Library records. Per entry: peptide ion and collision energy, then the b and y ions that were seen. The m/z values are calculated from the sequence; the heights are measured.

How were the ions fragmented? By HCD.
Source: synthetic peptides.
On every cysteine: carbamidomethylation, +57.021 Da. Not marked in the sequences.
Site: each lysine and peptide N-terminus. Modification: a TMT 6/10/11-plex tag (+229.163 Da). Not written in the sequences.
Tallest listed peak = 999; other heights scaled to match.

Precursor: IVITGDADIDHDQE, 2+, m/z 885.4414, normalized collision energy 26
343.254	150	b1
391.146	40	y3
442.323	170	b2
528.205	330	y4
529.207	50	y9++
555.407	160	b3
643.232	220	y5
656.454	50	b4
690.372	460	b11++
747.885	999	b12++
756.316	120	y6
811.915	869	b13++
828.503	260	b6
942.380	150	y8
1014.567	220	b8
1127.651	120	b9
1215.476	40	y11
1242.678	190	b10
1328.560	50	y12
1427.629	50	y13

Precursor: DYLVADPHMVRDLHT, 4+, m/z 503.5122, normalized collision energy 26
120.066	20	y1
257.124	30	y2
345.197	40	b1
369.191	460	y9+++
370.208	50	y3
407.533	30	y10+++
431.212	90	y11+++
436.226	10	y7++
464.235	60	y12+++
504.756	120	y8++
508.260	609	b2
547.947	10	b12+++
553.282	979	y9++
610.796	180	y10++
621.345	999	b3
631.328	20	b14+++
636.318	30	b9++
641.337	10	y5
646.314	649	y11++
695.848	240	y12++
720.413	180	b4
740.405	20	y6
791.450	20	b5
871.445	30	y7
906.477	110	b6

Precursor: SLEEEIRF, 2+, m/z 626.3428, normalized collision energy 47
166.086	90	y1
317.202	689	b1
322.187	190	y2
430.286	500	b2
435.271	509	y3
543.803	20	b7++
559.329	999	b3
564.314	120	y4
688.371	889	b4
693.357	90	y5
817.414	470	b5
822.399	40	y6
935.483	40	y7

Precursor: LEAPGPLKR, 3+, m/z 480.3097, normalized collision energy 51
175.119	440	y1
343.254	500	b1
371.760	10	y4++
448.798	40	y6++
472.297	999	b2
484.316	20	y7++
532.377	10	y2
543.334	430	b3
640.387	70	b4
697.408	170	b5
799.535	30	y5
896.588	50	y6
967.625	10	y7